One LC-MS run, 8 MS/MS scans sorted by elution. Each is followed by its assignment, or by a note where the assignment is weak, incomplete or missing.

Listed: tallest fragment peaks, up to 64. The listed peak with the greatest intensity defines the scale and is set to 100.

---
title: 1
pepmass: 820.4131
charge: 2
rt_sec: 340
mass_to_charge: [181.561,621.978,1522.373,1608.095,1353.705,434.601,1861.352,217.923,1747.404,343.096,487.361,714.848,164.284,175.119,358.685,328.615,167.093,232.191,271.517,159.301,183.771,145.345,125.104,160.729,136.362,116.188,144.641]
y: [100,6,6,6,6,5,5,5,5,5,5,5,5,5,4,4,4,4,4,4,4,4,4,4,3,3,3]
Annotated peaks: nothing assigned
Leading candidate: no peptide assigned

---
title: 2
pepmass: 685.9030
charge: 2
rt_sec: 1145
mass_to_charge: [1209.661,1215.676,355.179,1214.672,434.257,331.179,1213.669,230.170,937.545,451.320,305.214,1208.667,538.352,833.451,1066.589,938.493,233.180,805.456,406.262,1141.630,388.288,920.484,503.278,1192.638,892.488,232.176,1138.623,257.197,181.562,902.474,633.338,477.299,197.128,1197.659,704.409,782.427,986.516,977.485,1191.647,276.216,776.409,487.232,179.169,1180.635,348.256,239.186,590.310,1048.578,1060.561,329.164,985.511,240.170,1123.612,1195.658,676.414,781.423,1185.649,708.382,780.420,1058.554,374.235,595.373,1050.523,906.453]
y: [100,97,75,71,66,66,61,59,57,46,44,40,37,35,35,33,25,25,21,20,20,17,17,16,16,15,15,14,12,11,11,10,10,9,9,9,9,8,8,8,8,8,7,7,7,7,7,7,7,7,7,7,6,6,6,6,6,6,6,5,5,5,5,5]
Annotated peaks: 451.320: y_1 | 538.352: y_2 | 595.373: y_3 | 781.423: y_5 | 937.545: y_6 | 434.257: b_1 | 776.409: b_4 | 833.451: b_5 | 920.484: b_6 | 902.474: b_6-H2O | 406.262: a_1 | 305.214: intact tag
Leading candidate: (+304.21)-ERDAGSK(+304.21)
P(correct): 45%
Not ruled out: none of these [55%]

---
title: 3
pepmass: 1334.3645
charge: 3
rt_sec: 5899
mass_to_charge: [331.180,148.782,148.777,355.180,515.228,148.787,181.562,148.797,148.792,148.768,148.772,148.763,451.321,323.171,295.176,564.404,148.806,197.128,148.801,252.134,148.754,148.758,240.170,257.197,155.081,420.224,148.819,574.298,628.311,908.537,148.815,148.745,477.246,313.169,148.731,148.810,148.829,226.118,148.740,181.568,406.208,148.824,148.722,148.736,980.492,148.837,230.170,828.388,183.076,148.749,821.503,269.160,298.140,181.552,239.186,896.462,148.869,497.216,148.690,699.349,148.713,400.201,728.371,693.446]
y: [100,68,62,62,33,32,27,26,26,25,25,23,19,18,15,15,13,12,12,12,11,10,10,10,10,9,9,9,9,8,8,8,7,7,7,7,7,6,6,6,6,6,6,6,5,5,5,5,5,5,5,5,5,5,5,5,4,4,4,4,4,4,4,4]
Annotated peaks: nothing assigned
Leading candidate: unidentified

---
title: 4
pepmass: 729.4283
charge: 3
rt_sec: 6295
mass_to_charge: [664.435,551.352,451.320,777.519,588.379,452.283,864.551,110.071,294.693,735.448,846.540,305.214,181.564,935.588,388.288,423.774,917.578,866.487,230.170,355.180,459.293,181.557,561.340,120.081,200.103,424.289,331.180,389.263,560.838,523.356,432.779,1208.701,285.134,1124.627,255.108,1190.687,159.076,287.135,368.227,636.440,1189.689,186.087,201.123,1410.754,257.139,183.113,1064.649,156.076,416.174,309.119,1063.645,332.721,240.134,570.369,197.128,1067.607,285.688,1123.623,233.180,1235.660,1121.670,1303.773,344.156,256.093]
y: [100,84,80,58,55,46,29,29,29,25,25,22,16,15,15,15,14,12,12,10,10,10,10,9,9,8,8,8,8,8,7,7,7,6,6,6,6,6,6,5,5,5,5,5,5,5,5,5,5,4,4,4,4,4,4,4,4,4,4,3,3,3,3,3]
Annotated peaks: 451.320: y_1 | 588.379: y_2 | 294.693: y_2 2+ | 735.448: y_3 | 368.227: y_3 2+ | 866.487: y_4 | 1123.623: y_7 | 452.283: b_1 | 551.352: b_2 | 664.435: b_3 | 777.519: b_4 | 864.551: b_5 | 935.588: b_6 | 1063.645: b_7 | 570.369: y_2-H2O | 846.540: b_5-H2O | 917.578: b_6-H2O | 1189.689: b_9-H2O | 424.289: a_1 | 523.356: a_2 | 636.440: a_3 | 159.076: internal SA | 183.113: internal LS-H2O | 186.087: internal QG | 200.103: internal AQ | 201.123: internal LS | 257.139: internal FH-CO | 285.134: internal FH | 287.135: internal SAQ | 344.156: internal SAQG | 416.174: internal MFH | 110.071: imm H | 120.081: imm F | 305.214: intact tag | 1064.649: b_7 iso1 | 1190.687: b_9-H2O iso1
Leading candidate: (+304.21)-FVLLSAQGSLMFHK(+304.21)
P(correct): 99%
Formula: C90[13C]14H166N20[15N]4O24S | Calculated monoisotopic mass: 2185.2579 Da | Matched intensity: 79% | Source protein: Nuclear pore complex protein Nup155 (NUP155, O75694)

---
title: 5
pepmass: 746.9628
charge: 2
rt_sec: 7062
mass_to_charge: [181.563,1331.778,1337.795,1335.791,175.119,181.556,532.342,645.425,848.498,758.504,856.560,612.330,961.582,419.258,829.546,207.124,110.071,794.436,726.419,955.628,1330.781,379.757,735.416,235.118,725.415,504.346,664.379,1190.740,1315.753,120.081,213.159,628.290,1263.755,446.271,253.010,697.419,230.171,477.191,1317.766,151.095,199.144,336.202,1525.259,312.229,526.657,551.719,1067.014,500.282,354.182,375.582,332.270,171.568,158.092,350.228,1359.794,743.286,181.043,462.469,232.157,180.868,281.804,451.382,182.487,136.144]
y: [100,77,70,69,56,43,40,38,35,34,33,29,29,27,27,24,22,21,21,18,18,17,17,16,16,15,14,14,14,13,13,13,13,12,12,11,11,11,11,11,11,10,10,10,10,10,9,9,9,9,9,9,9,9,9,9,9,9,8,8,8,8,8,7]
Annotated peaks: 175.119: y_1 | 446.271: y_4 | 664.379: y_6 | 735.416: y_7 | 848.498: y_8 | 961.582: y_9 | 419.258: b_1 | 532.342: b_2 | 645.425: b_3 | 758.504: b_4 | 829.546: b_5 | 158.092: y_1-NH3 | 500.282: y_5-NH3 | 504.346: a_2 | 120.081: imm F
Leading candidate: (+304.21)-NIILAFAGTLR
P(correct): 99%
Formula: C63[13C]7H118N16[15N]2O17 | Calculated monoisotopic mass: 1491.9098 Da | Matched intensity: 29% | Source protein: Glycogen debranching enzyme (AGL, P35573)

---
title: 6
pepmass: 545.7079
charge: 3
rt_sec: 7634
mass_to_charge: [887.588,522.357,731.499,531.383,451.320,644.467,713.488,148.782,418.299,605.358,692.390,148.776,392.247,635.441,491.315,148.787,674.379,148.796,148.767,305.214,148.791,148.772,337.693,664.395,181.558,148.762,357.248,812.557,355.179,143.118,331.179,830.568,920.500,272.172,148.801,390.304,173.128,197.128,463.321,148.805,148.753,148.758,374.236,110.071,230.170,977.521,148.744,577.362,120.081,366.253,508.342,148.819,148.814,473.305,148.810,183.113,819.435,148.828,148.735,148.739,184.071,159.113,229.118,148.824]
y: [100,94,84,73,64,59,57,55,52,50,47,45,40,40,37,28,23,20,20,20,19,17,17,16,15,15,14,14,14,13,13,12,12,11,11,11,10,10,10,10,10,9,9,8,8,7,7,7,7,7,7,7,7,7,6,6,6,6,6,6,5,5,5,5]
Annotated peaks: 451.320: y_1 | 522.357: y_2 | 635.441: y_3 | 418.299: b_1 | 531.383: b_2 | 644.467: b_3 | 731.499: b_4 | 830.568: b_5 | 887.588: b_6 | 366.253: y_4-NH3 2+ | 713.488: b_4-H2O | 812.557: b_5-H2O | 390.304: a_1 | 305.214: intact tag
Leading candidate: (+304.21)-LLLSVGILAK(+304.21)
P(correct): 99%
Formula: C65[13C]14H141N13[15N]4O18 | Calculated monoisotopic mass: 1634.0992 Da | Matched intensity: 48% | Source protein: CMP-sialic acid transporter (SLC35A1, P78382)

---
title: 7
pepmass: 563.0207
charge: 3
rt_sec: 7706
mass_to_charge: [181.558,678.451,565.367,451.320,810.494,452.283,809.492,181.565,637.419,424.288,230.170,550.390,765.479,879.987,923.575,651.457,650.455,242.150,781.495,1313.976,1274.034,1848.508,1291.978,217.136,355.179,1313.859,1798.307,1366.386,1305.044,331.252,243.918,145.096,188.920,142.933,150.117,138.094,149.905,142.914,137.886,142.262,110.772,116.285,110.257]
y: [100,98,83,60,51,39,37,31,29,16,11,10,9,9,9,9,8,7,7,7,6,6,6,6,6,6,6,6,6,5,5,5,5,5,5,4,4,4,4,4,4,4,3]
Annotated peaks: 451.320: y_1 | 550.390: y_2 | 637.419: y_3 | 765.479: y_4 | 452.283: b_1 | 565.367: b_2 | 678.451: b_3 | 809.492: b_4 | 424.288: a_1 | 650.455: a_3 | 781.495: a_4 | 242.150: internal LQ
Leading candidate: (+304.21)-FLLMLQSVK(+304.21)
P(correct): 99%
Formula: C67[13C]14H137N13[15N]4O18S | Calculated monoisotopic mass: 1686.0399 Da | Matched intensity: 54%

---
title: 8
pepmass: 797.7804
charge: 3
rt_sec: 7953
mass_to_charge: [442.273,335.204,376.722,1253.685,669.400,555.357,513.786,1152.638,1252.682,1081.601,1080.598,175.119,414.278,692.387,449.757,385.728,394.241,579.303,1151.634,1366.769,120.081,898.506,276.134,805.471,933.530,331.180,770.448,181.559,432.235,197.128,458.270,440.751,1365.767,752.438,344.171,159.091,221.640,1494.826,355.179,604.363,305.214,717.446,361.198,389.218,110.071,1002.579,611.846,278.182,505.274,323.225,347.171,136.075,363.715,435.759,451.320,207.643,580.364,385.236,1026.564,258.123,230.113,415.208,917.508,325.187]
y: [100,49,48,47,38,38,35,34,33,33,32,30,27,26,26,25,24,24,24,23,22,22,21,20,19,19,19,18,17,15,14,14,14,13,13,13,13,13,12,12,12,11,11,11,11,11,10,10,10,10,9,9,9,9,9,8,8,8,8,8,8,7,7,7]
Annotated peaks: 175.119: y_1 | 361.198: y_2 | 432.235: y_3 | 579.303: y_4 | 692.387: y_5 | 805.471: y_6 | 933.530: y_7 | 1080.598: y_8 | 1151.634: y_9 | 1252.682: y_10 | 1365.767: y_11 | 442.273: b_1 | 221.640: b_1 2+ | 555.357: b_2 | 278.182: b_2 2+ | 669.400: b_3 | 335.204: b_3 2+ | 770.448: b_4 | 385.728: b_4 2+ | 898.506: b_5 | 449.757: b_5 2+ | 1026.564: b_6 | 513.786: b_6 2+ | 344.171: y_2-NH3 | 415.208: y_3-NH3 | 752.438: b_4-H2O | 376.722: b_4-H2O 2+ | 440.751: b_5-H2O 2+ | 505.274: b_6-NH3 2+ | 611.846: b_8-H2O 2+ | 414.278: a_1 | 230.113: internal TQ | 258.123: internal AW | 276.134: internal FQ | 347.171: internal AFQ | 389.218: internal FQL | 110.071: imm H | 120.081: imm F | 159.091: imm W | 305.214: intact tag | 1081.601: y_8 iso1 | 1253.685: y_10 iso1
Leading candidate: (+304.21)-HLNTQQLTAFQLLFAWR
P(correct): 99%
Formula: C106[13C]7H172N28[15N]2O27 | Calculated monoisotopic mass: 2390.3184 Da | Matched intensity: 77% | Source protein: Exosome complex component 10 (EXOSC10, Q01780)

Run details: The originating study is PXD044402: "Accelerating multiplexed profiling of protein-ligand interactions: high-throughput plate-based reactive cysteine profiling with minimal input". Organism: Homo sapiens. The study develops a plate-based, low-input, 18-plex TMT reactive cysteine profiling platform and uses it to screen electrophile libraries and covalent drugs for cysteine engagement in native human cell proteomes. Compound-treated lysates are labelled with a desthiobiotin iodoacetamide probe, multiplexed with TMT, enriched on streptavidin and analysed by LC-MS/MS. HEK293T lysate (10–20 µg) treated with compounds (50 µM, 1 h), DBIA probe labelling, SP3 one-pot digestion (Lys-C/trypsin), TMT 18-plex labelling, streptavidin enrichment of probe-labelled cysteine peptides, fractionation, Orbitrap Eclipse LC-MS/MS. The sample: strain: HEK293T; material: cell lysate; extract: DBIA-labelled cysteine peptides, streptavidin enrichment. The sample was digested using trypsin. Spectra were acquired by HCD fragmentation; the instrument was Orbitrap Eclipse.